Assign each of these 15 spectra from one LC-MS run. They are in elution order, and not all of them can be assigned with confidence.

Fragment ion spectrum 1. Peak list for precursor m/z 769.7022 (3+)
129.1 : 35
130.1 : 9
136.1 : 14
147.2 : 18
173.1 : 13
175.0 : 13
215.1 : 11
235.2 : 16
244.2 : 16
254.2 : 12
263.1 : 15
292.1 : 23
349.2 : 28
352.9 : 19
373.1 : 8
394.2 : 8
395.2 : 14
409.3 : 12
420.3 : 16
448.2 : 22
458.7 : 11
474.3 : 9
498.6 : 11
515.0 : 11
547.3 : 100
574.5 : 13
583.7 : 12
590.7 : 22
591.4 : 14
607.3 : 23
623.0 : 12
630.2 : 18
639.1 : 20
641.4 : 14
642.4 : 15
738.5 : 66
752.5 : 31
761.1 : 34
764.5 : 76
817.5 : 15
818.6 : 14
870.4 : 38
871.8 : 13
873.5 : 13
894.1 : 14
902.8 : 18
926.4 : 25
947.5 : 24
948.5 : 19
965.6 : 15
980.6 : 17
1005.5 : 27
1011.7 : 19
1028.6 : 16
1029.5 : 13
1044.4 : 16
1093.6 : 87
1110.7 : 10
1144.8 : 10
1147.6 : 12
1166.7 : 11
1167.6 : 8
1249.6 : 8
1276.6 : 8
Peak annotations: none
Match: no reliable match

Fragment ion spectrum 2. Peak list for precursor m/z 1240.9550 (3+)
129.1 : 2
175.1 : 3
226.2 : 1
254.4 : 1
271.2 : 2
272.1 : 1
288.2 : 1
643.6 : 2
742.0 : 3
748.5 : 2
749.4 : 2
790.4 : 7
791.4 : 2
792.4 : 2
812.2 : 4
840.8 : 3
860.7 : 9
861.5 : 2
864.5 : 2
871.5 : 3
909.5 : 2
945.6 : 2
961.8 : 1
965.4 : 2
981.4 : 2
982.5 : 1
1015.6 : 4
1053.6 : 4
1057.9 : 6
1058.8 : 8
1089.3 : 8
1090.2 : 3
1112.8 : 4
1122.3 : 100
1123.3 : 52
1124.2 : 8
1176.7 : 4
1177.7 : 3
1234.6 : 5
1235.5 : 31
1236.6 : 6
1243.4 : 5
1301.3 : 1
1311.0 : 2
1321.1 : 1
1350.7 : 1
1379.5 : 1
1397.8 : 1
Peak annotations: y1 at 175.1, y15²⁺ at 742.0, y20²⁺ at 1015.6, y21²⁺ at 1089.3, y24²⁺ at 1243.4
Match: NRPPLAAGANSKGPPDFSSDEEREPTPVLGSGASVGR via the M+1 peak
Chance of being right: 0.90
Matched intensity: 7%; Bond coverage: 5 of 36; Taxon: Mus musculus; Residues whose order the peaks leave open: N1-G13, P14-D16, S18-E22, R23-G36

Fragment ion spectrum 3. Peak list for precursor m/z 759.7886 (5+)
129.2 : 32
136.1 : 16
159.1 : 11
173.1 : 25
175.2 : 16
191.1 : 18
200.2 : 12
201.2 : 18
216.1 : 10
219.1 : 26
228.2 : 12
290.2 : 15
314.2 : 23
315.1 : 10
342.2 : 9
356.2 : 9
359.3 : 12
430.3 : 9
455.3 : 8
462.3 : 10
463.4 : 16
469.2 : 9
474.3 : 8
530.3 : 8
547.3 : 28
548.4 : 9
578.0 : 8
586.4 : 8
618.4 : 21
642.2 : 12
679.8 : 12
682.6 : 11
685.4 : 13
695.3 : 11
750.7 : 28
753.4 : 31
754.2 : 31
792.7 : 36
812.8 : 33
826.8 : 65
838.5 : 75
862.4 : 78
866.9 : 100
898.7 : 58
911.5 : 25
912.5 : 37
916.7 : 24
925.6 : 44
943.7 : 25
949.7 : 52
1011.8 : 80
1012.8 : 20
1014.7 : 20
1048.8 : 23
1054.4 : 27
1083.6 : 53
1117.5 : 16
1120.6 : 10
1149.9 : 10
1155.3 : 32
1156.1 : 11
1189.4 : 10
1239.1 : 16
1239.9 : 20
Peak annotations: immonium Y at 136.1, y1 at 175.2, a2 at 191.1, b2-H2O at 201.2, b2 at 219.1, b3-H2O at 314.2, y3-NH3 at 342.2, y3 at 359.3, b5-NH3 or y5-NH3 at 530.3, y5 or b5 at 547.3, y6 at 618.4, y18³⁺ at 642.2, y23³⁺ at 826.8, y17²⁺ at 898.7, y26³⁺ at 949.7, b19²⁺ at 1048.8, y29³⁺ at 1054.4, y30³⁺ or b30³⁺ at 1083.6, y32³⁺ at 1155.3, y23²⁺ at 1239.1
Match: MSINTSEGQQLKPGHYVKPNLRPSEAEALAGMPSR via the M+1 peak
Chance of being right: 0.90
Matched intensity: 34%; Bond coverage: 11 of 34; Residues whose order the peaks leave open: M1-S2, N4-S6, E7-Q9, Q10-K12, P13-V17, N20-L29, A30-M32, P33-S34

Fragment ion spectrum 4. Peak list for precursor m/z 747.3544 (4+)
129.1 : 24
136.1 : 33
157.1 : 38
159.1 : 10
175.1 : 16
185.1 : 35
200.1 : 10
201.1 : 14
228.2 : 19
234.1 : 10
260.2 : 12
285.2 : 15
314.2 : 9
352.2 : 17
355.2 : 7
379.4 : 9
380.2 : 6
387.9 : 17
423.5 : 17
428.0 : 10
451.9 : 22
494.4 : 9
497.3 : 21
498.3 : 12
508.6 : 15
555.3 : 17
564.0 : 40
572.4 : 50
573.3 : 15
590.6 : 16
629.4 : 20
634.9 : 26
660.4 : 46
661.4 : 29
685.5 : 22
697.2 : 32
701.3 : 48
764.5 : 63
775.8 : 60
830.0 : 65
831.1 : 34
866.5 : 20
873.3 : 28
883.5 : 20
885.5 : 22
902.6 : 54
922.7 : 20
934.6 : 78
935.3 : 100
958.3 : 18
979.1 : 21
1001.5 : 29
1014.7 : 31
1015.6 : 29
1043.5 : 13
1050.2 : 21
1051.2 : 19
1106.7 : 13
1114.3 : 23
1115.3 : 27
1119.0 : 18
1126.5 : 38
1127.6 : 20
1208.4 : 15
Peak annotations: immonium Y at 136.1, a2 or y1-H2O at 157.1, y1 at 175.1, b2 at 185.1, y9²⁺ at 564.0, y10²⁺ at 629.4, y13²⁺ at 764.5, y14²⁺ at 830.0, y23³⁺ at 873.3, y25³⁺ at 934.6, y26³⁺ or b9 at 958.3, y17²⁺ or b19²⁺ at 979.1, a10 at 1001.5, y18²⁺ at 1014.7, y19²⁺ at 1050.2, y20²⁺ at 1119.0, y9 at 1126.5, y9 iso1 at 1127.6
Match: LAPSFSFHAAGLQMAAQMPHSHQYSDR via the M+1 peak
Chance of being right: 0.90
Matched intensity: 37%; Bond coverage: 10 of 26; Taxon: Mus musculus; Residues whose order the peaks leave open: L1-A2, P3-S4, F5-F7, A10-Q13, A15-Q17, P19-D26

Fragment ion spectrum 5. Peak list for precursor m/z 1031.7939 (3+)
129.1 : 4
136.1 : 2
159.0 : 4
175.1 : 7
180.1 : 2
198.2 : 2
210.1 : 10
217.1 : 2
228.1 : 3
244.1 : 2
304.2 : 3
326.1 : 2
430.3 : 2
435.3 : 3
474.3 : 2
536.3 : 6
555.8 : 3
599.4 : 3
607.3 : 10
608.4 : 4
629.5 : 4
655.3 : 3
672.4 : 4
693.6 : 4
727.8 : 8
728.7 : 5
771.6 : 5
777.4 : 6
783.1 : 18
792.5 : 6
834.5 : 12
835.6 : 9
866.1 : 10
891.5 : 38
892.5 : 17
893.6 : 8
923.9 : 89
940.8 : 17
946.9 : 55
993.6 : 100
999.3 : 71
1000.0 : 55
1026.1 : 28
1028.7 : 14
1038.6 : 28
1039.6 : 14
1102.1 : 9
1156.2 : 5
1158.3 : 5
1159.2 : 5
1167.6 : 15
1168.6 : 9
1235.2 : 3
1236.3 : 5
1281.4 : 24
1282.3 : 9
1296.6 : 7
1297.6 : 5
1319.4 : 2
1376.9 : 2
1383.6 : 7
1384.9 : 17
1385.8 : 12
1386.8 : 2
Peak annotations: y1 at 175.1, b3-H3PO4 at 228.1, b3 at 326.1, y3 at 435.3, y4 at 536.3, y5 at 607.3, y5 iso1 at 608.4, b13²⁺ at 727.8, y7 at 777.4, b14-H2O²⁺ at 783.1, y8 at 834.5, y9 at 891.5, y9 iso1 at 892.5, y25³⁺ at 923.9, prec-H3PO4³⁺ at 999.3, prec-H2O³⁺ at 1026.1, b18²⁺ at 1028.7, y10 at 1038.6, y10 iso1 at 1039.6, b19²⁺ at 1102.1, y21²⁺ at 1158.3, y11 at 1167.6, y11 iso1 at 1168.6, b23-H2O²⁺ at 1235.2, y22²⁺ at 1236.3, b25-H3PO4²⁺ at 1281.4, y12 at 1296.6, y12 iso1 at 1297.6, y13 at 1383.6, y25²⁺ at 1384.9
Match: ASS[+79.9663]PSLRKGWSESEQSEEFGGGIATMER
Chance of being right: 0.80

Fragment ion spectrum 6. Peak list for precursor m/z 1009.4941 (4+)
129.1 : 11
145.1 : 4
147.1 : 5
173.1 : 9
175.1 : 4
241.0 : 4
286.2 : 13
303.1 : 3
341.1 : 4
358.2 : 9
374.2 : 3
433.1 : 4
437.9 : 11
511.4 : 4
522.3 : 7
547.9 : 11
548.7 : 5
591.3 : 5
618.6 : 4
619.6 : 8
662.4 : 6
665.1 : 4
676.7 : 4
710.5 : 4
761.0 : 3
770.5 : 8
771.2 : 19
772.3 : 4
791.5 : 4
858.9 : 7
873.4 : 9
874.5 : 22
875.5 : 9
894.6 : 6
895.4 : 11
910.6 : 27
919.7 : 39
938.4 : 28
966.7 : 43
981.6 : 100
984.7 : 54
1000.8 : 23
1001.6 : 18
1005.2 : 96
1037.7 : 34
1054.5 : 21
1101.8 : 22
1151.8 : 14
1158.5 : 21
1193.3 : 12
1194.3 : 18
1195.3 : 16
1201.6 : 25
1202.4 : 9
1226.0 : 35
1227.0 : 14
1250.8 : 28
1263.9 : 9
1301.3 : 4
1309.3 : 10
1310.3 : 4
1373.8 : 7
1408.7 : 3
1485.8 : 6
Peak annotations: y1-H2O at 129.1, a2 at 145.1, y1 at 147.1, b2 at 173.1, b3 at 286.2, y3 at 303.1, y4 at 374.2, b4 at 433.1, y9²⁺ at 437.9, y10²⁺ at 511.4, y6 at 591.3, y7 at 662.4, b7 at 791.5, y25³⁺ at 873.4, y9 at 874.5, y9 iso1 at 875.5, b8 at 919.7, y18²⁺ at 938.4, y20²⁺ at 1037.7, b29³⁺ at 1054.5, y21²⁺ at 1101.8, y34³⁺ at 1201.6, b36³⁺ or y12 at 1263.9, y25²⁺ at 1309.3, y26²⁺ at 1373.8
Match: TALFENDKNAAIENDSVKPTRPSSNAIEFPDANCAGVK via the M+1 peak
Chance of being right: 0.55
Close rivals: TALFENDKN[+0.9840]AAIENDSVKPTRPSSNAIEFPDANCAGVK, probability 0.15; TALFENDKNAAIEN[+0.9840]DSVKPTRPSSNAIEFPDANCAGVK, probability 0.10

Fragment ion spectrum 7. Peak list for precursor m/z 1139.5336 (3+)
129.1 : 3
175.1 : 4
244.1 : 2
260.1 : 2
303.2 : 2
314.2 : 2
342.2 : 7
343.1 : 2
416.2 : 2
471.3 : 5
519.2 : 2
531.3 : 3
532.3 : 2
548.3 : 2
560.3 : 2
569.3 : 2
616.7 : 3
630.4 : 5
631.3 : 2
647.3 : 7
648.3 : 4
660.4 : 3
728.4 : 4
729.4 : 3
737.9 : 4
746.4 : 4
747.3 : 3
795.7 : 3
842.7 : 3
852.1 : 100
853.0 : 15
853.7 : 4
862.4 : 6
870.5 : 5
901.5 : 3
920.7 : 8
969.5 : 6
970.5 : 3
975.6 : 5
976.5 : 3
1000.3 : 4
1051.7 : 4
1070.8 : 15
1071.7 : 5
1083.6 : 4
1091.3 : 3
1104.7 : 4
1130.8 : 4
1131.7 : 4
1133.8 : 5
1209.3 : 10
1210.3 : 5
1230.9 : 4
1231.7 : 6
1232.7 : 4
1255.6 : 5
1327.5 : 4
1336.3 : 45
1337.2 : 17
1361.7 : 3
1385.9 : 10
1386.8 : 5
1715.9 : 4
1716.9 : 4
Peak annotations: y2 at 303.2, b4-H2O at 416.2, b5-NH3 at 531.3, b5 at 548.3, y4 at 560.3, b6 at 647.3, b7-H2O at 728.4, b7 at 746.4, y14²⁺ at 852.1, y15²⁺ at 901.5, prec-H2O³⁺ at 1133.8, y24²⁺ at 1336.3, y11 at 1361.7, y25²⁺ at 1385.9
Match: SSMQNVVPIGEGDSVDVPQ[+0.9840]DSESQLQEQEKR
Chance of being right: 0.60
Close rivals: SSMQNVVPIGEGDSVDVPQDSESQLQ[+0.9840]EQEKR, probability 0.10; SSMQNVVPIGEGDSVDVPQDSESQ[+0.9840]LQEQEKR, probability 0.10
Too few site-determining ions to place the modification firmly.

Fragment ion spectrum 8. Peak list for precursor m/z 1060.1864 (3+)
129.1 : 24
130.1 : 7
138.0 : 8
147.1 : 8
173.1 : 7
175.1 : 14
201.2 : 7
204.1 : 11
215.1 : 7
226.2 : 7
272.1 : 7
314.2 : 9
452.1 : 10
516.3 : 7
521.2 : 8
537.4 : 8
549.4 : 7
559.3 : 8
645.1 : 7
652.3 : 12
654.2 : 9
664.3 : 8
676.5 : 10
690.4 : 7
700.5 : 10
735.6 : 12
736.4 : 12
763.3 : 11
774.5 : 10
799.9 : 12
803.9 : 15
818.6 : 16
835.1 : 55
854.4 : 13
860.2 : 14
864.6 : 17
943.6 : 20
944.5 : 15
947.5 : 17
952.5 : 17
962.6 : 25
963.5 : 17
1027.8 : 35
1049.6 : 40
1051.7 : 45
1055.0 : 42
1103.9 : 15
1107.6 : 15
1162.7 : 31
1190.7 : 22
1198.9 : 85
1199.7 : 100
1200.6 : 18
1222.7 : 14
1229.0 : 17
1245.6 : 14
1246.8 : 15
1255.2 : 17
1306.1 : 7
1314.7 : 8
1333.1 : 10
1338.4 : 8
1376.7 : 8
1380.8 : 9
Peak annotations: a2 at 173.1, y1 at 175.1, b2 at 201.2, b3 at 314.2, y5 at 559.3, b12²⁺ at 700.5, y7 at 774.5, y16²⁺ at 818.6, b16-H2O²⁺ at 864.6, b18-H2O²⁺ at 943.6, b18²⁺ at 952.5, y9 at 962.6, y9 iso1 at 963.5, y10 at 1049.6, y11 at 1162.7, y24-H2O²⁺ at 1245.6, b24²⁺ at 1246.8, y13 at 1376.7, b27-H2O²⁺ at 1380.8
Match: SLLTQKPHC[+31.9898]EETGSDSGTLLSTSSQASLLR
Chance of being right: 0.35

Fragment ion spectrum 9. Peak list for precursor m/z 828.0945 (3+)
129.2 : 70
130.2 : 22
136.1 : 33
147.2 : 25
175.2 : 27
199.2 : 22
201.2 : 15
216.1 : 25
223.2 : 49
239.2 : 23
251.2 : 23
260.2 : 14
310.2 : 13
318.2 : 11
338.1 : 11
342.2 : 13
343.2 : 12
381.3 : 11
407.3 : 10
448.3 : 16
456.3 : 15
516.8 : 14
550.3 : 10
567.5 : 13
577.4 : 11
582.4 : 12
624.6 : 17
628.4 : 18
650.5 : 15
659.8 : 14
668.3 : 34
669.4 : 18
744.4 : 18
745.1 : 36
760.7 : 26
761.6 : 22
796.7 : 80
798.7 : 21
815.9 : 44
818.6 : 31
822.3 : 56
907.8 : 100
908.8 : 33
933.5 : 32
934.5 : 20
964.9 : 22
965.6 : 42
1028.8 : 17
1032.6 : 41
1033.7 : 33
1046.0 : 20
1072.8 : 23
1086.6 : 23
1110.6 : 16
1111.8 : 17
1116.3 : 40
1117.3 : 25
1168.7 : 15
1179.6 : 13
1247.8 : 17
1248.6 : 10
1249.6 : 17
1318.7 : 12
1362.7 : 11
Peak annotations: y1-H2O at 129.2, immonium Y at 136.1, y1 at 147.2, a2 at 223.2, b2 at 251.2, y2 at 260.2, a3 at 310.2, b3 at 338.1, y4 at 448.3, y5 at 577.4, b11²⁺ at 582.4, y11²⁺ at 624.6, y12²⁺ at 659.8, b6 at 668.3, b6 iso1 at 669.4, y15²⁺ at 815.9, y7 at 818.6, y17²⁺ at 907.8, y8 at 933.5, y8 iso1 at 934.5, y9 at 1032.6, y9 iso1 at 1033.7, b20²⁺ at 1046.0, y20²⁺ at 1072.8, b21²⁺ at 1111.8, y21²⁺ at 1116.3, y11 at 1247.8, y11 iso1 at 1248.6, y12 at 1318.7
Match: SYSSKDPSPTLASKVDQLEGMLK via the M+1 peak
Chance of being right: 0.99
Matched intensity: 51%; Bond coverage: 14 of 22; Taxon: Mus musculus; Residues whose order the peaks leave open: S1-Y2, S4-D6, P7-S8, P9-L11, S13-K14, Q17-L18

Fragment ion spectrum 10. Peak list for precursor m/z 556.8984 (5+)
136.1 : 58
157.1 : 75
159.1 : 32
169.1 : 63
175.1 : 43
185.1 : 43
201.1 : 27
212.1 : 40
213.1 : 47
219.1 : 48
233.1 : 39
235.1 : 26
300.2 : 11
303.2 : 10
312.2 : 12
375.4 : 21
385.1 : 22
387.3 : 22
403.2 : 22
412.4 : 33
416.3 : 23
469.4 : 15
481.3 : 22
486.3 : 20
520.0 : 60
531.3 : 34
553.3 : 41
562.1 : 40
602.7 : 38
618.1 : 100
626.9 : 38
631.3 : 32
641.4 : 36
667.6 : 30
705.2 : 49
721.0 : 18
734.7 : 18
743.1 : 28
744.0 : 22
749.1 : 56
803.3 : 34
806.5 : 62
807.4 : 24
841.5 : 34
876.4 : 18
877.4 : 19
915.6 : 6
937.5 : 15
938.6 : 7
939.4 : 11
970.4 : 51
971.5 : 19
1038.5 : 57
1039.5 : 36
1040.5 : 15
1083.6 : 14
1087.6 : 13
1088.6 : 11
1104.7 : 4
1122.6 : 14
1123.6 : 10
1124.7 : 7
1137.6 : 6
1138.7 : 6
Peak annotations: y1-H2O at 157.1, y1 at 175.1, b4²⁺ at 201.1, a2 at 219.1, y2 at 303.2, y3 at 416.3, y7²⁺ at 469.4, y8²⁺ at 520.0, y4 at 531.3, b11²⁺ at 562.1, y10²⁺ at 618.1, b13²⁺ at 667.6, y6 at 806.5, y6 iso1 at 807.4, y7 at 937.5, y7 iso1 at 938.6, y8 at 1038.5, y8 iso1 at 1039.5, y19²⁺ at 1083.6, b11-H2O at 1104.7, b11 at 1122.6, b11 iso1 at 1123.6, y9 at 1137.6
Match: VFGPTIVAHTVPNPDPVTMFQDIKR via the M+1 peak
Chance of being right: 0.95
Matched intensity: 40%; Bond coverage: 13 of 24; Taxon: Mus musculus; Residues whose order the peaks leave open: V1-P4, T5-I6, V7-V11, P12-N13, P14-D15, F20-Q21

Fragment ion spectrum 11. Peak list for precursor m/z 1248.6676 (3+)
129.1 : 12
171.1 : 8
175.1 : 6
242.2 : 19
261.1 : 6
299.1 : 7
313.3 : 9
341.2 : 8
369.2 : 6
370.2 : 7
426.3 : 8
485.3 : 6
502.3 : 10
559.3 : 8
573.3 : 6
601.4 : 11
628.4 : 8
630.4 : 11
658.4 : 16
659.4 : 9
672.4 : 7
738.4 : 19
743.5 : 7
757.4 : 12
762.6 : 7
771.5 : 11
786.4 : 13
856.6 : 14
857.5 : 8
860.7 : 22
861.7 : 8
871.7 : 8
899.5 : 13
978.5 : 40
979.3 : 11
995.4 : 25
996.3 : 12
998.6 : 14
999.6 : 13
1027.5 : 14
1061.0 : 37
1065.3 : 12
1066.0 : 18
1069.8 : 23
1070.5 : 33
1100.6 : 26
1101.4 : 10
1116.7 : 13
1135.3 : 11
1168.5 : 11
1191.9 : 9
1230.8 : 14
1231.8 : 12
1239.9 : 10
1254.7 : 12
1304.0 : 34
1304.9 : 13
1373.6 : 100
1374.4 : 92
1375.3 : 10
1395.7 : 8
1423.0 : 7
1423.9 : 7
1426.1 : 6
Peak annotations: b2 at 171.1, y1 at 175.1, b3 at 242.2, a4 at 313.3, b4 at 341.2, y3 at 369.2, a5 at 370.2, a7 at 630.4, b7 at 658.4, y8-H2O at 738.4, a8 at 743.5, y15²⁺ at 762.6, b8 at 771.5, y17²⁺ at 860.7, b9 at 899.5, y20²⁺ at 995.4, b10 at 998.6, b22²⁺ at 1061.0, y22²⁺ at 1100.6, y34³⁺ at 1135.3, y36³⁺ at 1191.9, y25²⁺ at 1230.8, y28²⁺ at 1373.6, y14 at 1395.7, y29²⁺ at 1423.0
Match: VAAVGPYIQVPSTGGFPLPGDPVKPQSLTIASSAAHGR via the M+1 peak
Chance of being right: 0.25
Close rivals: VAAVGPYIQVPSTGGFPLPGDPVKPQ[+0.9840]SLTIASSAAHGR, probability 0.10

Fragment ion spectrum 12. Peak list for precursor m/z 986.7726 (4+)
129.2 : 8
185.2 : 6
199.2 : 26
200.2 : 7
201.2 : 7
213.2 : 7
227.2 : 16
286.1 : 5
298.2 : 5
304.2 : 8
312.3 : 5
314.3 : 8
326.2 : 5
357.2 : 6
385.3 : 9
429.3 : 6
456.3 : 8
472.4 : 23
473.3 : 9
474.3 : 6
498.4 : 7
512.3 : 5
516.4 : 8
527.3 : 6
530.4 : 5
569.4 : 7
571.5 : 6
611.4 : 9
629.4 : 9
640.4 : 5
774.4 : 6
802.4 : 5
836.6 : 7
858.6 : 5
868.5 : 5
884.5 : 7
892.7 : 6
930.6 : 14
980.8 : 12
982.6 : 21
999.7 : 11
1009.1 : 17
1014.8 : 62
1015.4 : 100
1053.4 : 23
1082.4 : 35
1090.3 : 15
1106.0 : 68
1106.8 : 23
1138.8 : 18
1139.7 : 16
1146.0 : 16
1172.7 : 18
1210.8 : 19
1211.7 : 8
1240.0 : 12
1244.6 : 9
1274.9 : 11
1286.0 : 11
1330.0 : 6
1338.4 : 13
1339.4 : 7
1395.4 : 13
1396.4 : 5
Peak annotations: y1-H2O at 129.2, a2 at 199.2, b2 at 227.2, b3 at 314.3, y3-H2O at 357.2, b4 at 429.3, y4 at 472.4, y4 iso1 at 473.3, b5-H2O at 512.3, b5 at 530.4, y5 at 571.5, b6-H2O at 611.4, b6 at 629.4, y7 at 836.6, b9-H2O at 884.5, y23³⁺ at 892.7, y24³⁺ at 930.6, b10 at 999.7, y27³⁺ at 1014.8, b30³⁺ or y29³⁺ at 1082.4, y30³⁺ at 1106.0, y31³⁺ at 1138.8, y20²⁺ at 1146.0, y32³⁺ at 1172.7, y34³⁺ at 1240.0, y23²⁺ at 1338.4
Match: LLSDTVASDPGVLQQQLATTKQLQEELAEHQVPVEK via the M+1 peak
Chance of being right: 0.60
Close rivals: LLSDTVASDPGVLQQQLATTKQ[+0.9840]LQEELAEHQVPVEK, probability 0.05; LLSDTVASDPGVLQQQ[+0.9840]LATTKQLQEELAEHQVPVEK, probability 0.05; LLSDTVASDPGVLQQQLATTKQLQ[+0.9840]EELAEHQVPVEK, probability 0.05

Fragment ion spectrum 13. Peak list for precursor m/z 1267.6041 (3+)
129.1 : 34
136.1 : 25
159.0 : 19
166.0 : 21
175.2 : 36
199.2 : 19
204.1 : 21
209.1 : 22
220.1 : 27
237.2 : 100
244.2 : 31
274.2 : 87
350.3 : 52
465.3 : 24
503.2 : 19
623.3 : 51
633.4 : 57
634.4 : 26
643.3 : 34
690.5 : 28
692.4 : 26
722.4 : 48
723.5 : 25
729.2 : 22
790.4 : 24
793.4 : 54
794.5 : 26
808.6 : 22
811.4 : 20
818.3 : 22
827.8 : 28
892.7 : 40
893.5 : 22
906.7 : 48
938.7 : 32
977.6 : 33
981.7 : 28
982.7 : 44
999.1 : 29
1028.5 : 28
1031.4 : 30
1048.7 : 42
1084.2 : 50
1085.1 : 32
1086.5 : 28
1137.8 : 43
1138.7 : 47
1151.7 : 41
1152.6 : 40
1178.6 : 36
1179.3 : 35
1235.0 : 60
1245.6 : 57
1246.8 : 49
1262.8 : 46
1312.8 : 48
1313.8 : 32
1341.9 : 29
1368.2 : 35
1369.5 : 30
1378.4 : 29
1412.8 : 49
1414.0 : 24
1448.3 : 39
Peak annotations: immonium W at 159.0, y1 at 175.2, a2 at 209.1, b2-NH3 at 220.1, b2 at 237.2, y2 at 274.2, b3 at 350.3, b4 at 465.3, b6 at 623.3, y5 at 692.4, b7 at 722.4, b7 iso1 at 723.5, y6-NH3 at 790.4, b8 at 793.4, b8 iso1 at 794.5, b9 at 906.7, b10 at 977.6, b11 or y17²⁺ at 1048.7, y29³⁺ at 1084.2, y33³⁺ at 1235.0, y22²⁺ at 1312.8, y24²⁺ at 1412.8, y25²⁺ at 1448.3
Match: VHLDSAVALAAESPVNMMPWQ[+0.9840]GDTNNMIDRFDVR
Chance of being right: 0.30
Close rivals: VHLDSAVALAAESPVN[+0.9840]MMPWQGDTNNMIDRFDVR, probability 0.20; VHLDSAVALAAESPVNMMPWQGDTNN[+0.9840]MIDRFDVR, probability 0.10; VHLDSAVALAAESPVNMMPWQGDTN[+0.9840]NMIDRFDVR, probability 0.10
Too few site-determining ions to place the modification firmly.

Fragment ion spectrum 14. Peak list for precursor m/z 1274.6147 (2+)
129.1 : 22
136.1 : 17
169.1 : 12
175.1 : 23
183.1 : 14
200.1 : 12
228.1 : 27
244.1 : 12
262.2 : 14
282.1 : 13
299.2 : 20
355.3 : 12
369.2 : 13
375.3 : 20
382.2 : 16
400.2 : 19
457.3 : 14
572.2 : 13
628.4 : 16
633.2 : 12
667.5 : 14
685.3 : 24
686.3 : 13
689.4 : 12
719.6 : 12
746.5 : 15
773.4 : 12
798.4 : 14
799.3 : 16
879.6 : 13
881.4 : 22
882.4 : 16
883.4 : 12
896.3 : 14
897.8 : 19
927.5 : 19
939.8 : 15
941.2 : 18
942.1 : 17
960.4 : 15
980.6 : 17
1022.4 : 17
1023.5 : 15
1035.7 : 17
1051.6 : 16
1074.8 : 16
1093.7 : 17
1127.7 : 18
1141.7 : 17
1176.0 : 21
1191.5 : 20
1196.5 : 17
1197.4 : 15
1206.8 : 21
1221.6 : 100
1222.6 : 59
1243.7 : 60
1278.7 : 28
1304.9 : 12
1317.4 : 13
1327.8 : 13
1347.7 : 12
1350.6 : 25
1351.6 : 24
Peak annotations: immonium Y at 136.1, y1 at 175.1, a2 at 200.1, b2 at 228.1, y2-H2O at 244.1, y2 at 262.2, b3-NH3 at 282.1, b3 at 299.2, y3 at 375.3, b4-H2O at 382.2, b4 at 400.2, y7 at 881.4, y10 at 1221.6, y10 iso1 at 1222.6, y11 at 1350.6, y11 iso1 at 1351.6
Match: VQATPVMELDLEPQDYDLDISR via the M+1 peak
Chance of being right: 0.65
Close rivals: VQATPVMELDLEPQ[+0.9840]DYDLDISR, probability 0.10
Either deamidation, or the instrument picked a heavier isotope.

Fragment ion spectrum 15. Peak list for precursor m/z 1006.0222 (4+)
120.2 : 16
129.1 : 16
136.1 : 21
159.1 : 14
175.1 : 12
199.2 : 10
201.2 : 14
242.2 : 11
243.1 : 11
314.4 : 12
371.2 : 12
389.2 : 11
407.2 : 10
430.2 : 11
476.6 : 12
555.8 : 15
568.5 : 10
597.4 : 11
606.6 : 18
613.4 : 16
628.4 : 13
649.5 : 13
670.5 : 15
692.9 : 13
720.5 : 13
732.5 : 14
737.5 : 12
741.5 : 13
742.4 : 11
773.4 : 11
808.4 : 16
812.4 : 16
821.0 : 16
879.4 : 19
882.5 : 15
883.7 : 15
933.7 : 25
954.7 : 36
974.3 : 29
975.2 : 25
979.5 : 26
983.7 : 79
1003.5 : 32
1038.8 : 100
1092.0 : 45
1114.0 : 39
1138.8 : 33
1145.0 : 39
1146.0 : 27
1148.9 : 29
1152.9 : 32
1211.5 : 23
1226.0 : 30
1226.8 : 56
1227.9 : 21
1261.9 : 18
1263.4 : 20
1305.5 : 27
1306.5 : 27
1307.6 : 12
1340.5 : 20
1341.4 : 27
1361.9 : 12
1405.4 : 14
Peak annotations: immonium F at 120.2, y1 at 175.1, b2 at 242.2, b3 at 371.2, y6 at 720.5, b7 at 812.4, b8-NH3 at 882.5, y17²⁺ at 933.7, y19²⁺ at 1038.8, y21²⁺ at 1152.9, y22²⁺ at 1226.0, y23²⁺ at 1261.9, y24²⁺ at 1305.5, y25²⁺ or b12 at 1340.5, y26²⁺ at 1405.4
Match: QLELTNLSAQLEASAFEVPLTFTNVNSGIPDSSDKKR via the M+1 peak
Chance of being right: 0.65
Close rivals: QLELTNLSAQLEASAFEVPLTFTN[+0.9840]VNSGIPDSSDKKR, probability 0.10; QLELTNLSAQLEASAFEVPLTFTNVN[+0.9840]SGIPDSSDKKR, probability 0.10
Either deamidation, or the instrument picked a heavier isotope.
Taxon: Mus musculus

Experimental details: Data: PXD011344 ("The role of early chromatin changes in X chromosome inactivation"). Species of origin: Mus musculus. The sample: strain: TX1072 female embryonic stem cell line or derived clone; material: embryonic stem cell nuclear extract; extract: anti-FLAG immunoprecipitation, on-bead digest. The protein sample was treated with trypsin for digestion. Instrument: Orbitrap Fusion (fragmentation by HCD). MS2 resolution: low (0.5 m/z tolerance).